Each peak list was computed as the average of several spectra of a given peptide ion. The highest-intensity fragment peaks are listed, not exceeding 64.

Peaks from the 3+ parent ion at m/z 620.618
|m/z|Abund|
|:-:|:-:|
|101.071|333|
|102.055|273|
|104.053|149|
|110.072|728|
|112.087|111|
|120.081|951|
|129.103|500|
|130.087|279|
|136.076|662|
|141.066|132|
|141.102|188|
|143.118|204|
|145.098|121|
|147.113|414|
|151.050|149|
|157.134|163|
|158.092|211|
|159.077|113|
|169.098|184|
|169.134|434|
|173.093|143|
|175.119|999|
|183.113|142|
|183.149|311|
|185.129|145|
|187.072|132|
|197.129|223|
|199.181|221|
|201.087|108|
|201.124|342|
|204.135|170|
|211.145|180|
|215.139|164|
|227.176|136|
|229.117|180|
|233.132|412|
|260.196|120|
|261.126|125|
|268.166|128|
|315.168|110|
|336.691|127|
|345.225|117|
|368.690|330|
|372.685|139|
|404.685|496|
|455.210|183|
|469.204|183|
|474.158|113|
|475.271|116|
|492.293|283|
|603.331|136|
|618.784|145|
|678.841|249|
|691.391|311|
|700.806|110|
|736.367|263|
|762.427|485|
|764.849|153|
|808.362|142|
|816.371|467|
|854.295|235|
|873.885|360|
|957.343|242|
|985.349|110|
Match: LDC(+57.02)DAEQMIAAQFGLR plus a sodium ion in place of a proton (+21.982 Da), site not determined [99%]
Source protein: Chaperedoxin (cnoX, P77395); Taxon: Escherichia coli
Explained peaks:
  101.07 imm. Q
  104.05 imm. M
  112.09 imm. R-NH3
  120.08 imm. F
  158.09 y1-NH3
  175.12 y1
  201.12 a2
  229.12 b2
  345.23 y3
  475.27 y4-NH3
  492.29 y4
  603.33 y5-NH3
  678.84 y12++
  691.39 y6
  762.43 y7
  816.37 y14++
  854.30 b7
  873.89 y15++

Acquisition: Sample species: Escherichia coli. Acquired with HCD fragmentation.